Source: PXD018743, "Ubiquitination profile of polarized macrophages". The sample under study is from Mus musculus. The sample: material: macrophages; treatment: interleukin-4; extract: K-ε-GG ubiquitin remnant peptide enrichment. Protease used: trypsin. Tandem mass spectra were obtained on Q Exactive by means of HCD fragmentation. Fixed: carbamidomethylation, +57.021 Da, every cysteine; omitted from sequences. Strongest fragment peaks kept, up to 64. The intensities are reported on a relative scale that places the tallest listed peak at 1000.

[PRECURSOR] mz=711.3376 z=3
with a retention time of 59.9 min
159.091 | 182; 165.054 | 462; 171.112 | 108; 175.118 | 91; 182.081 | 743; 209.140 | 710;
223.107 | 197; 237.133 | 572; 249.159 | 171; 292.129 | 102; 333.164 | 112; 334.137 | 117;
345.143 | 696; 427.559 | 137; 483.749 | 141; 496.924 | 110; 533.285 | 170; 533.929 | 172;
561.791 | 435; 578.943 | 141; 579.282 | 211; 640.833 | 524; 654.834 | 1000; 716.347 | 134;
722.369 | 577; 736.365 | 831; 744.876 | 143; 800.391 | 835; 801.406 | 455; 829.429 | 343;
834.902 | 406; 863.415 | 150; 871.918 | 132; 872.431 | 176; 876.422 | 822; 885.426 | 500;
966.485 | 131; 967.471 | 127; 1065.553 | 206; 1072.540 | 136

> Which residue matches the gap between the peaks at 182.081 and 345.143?
The gap amounts to 163.062; the matching residue is tyrosine (Y) at residue mass 163.063.

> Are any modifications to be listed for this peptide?
None.

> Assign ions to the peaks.
m/z 182.081: y1 +Y
m/z 345.143: y2 +Y
m/z 237.133: b2 +HV
m/z 579.282: b5 +NID
m/z 716.347: b6 +H
m/z 829.429: b7 +L
m/z 966.485: b8 +H
m/z 483.749: b8^2
m/z 1065.553: b9 +V
m/z 533.285: b9^2
m/z 561.791: b10^2 +G
m/z 654.834: b11^2 +W
m/z 736.365: b12^2 +Y
m/z 800.391: b13^2 +Q
m/z 333.164: b3-H2O
m/z 834.902: b14-H2O^2
m/z 885.426: b15-H2O^2
m/z 209.140: a2
m/z 292.129: int(YQ)
m/z 159.091: imm. W

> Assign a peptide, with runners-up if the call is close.
1) HVNIDHLHVGWYQSTYY - 0.99

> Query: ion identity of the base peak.
The identity of the m/z 654.834 peak is b11^2: the first 11 residues (HVNIDHLHVGW), charge 2+.

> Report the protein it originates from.
Eukaryotic translation initiation factor 3 subunit H (Eif3h, Q91WK2), residues 109 to 125.

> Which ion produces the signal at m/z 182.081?
The m/z 182.081 peak is y1, meaning the last residue (Y), charge 1+.

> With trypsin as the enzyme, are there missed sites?
No site was missed.